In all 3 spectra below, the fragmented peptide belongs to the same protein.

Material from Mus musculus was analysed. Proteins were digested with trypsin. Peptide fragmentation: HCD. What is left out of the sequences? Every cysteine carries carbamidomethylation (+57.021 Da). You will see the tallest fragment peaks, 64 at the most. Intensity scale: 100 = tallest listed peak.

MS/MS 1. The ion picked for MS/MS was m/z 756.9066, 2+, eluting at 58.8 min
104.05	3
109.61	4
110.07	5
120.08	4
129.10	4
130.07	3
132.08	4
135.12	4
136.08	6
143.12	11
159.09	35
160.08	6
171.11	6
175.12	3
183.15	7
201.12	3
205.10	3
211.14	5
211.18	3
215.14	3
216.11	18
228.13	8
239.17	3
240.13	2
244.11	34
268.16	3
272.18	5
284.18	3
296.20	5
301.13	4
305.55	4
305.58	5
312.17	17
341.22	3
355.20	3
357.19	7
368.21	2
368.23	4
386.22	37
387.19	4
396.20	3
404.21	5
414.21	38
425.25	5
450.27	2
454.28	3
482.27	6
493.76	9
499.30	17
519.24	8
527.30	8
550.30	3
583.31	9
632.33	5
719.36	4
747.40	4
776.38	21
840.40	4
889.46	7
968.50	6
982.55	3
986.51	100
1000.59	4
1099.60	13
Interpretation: GIGWIPIGSLDQEK
Conf.: 0.99
Alternatives: n/a
Fragment assignments: 129.10 = y1-H2O, 143.12 = a2, 159.09 = immonium W, 171.11 = b2, 183.15 = internal-IP-CO, 201.12 = internal-SL, 211.14 = internal-IP, 216.11 = internal-GW-CO, 228.13 = b3, 244.11 = internal-GW, 268.16 = internal-PIG, 355.20 = internal-PIGS, 357.19 = internal-IGW, 386.22 = a4, 387.19 = y3-NH3, 396.20 = b4-H2O, 404.21 = y3, 414.21 = b4, 493.76 = y9++, 499.30 = a5, 519.24 = y4, 527.30 = b5, 550.30 = y10++, 583.31 = internal-PIGSLD, 632.33 = y5, 719.36 = y6, 776.38 = y7, 889.46 = y8, 968.50 = y9-H2O, 986.51 = y9, 1099.60 = y10

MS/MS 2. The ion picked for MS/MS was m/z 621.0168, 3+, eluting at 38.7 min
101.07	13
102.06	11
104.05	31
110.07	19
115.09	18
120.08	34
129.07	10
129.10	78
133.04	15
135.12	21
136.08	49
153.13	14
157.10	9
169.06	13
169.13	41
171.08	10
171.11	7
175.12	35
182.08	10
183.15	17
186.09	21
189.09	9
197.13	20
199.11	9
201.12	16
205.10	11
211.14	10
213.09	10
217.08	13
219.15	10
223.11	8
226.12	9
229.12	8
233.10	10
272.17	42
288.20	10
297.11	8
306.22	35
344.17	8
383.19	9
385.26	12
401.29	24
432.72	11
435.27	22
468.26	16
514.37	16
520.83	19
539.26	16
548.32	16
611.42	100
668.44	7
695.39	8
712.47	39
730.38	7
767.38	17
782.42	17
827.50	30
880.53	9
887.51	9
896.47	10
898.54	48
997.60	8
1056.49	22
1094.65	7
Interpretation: MKDKYTPVADTPILIR
Conf.: 0.90
Alternatives: n/a
Fragment assignments: 104.05 = immonium M, 136.08 = immonium Y, 175.12 = y1, 288.20 = y2, 306.22 = y5++, 383.19 = internal-PVAD, 401.29 = y3, 432.72 = b7++, 514.37 = y4, 611.42 = y5, 712.47 = y6, 767.38 = b6, 827.50 = y7, 880.53 = y8-H2O, 898.54 = y8, 997.60 = y9, 1094.65 = y10

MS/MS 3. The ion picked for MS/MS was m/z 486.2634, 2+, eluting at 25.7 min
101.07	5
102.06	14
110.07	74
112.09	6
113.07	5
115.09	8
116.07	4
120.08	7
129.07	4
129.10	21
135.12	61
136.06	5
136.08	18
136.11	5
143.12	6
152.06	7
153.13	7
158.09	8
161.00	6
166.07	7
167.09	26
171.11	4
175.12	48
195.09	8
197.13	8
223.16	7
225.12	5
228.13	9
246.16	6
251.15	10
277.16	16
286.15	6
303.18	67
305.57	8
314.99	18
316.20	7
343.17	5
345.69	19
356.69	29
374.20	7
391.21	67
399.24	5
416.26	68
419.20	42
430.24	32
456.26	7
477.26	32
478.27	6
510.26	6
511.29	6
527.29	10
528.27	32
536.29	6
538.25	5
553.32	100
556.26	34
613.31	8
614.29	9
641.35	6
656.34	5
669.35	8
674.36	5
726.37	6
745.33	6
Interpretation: (pyro)-QLGHHIGAR
Conf.: 0.99
Alternatives: n/a
Fragment assignments: 101.07 = immonium Q, 110.07 = immonium H, 112.09 = immonium R-NH3, 129.07 = internal-GA, 143.12 = internal-LG-CO, 158.09 = y1-NH3, 167.09 = internal-GH-CO, 171.11 = internal-LG, 175.12 = y1, 195.09 = internal-GH, 197.13 = a2, 223.16 = internal-HI-CO, 225.12 = b2, 246.16 = y2, 251.15 = internal-HI, 277.16 = y5++, 286.15 = y3-NH3, 303.18 = y3, 345.69 = y6++, 374.20 = y7++, 391.21 = a4, 399.24 = y4-NH3, 416.26 = y4, 419.20 = b4, 477.26 = parent-H2O++, 528.27 = a5, 536.29 = y5-NH3, 538.25 = b5-H2O, 553.32 = y5, 556.26 = b5, 641.35 = a6, 669.35 = b6, 726.37 = b7

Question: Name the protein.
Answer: Nebulin (Neb, A0A571BF58).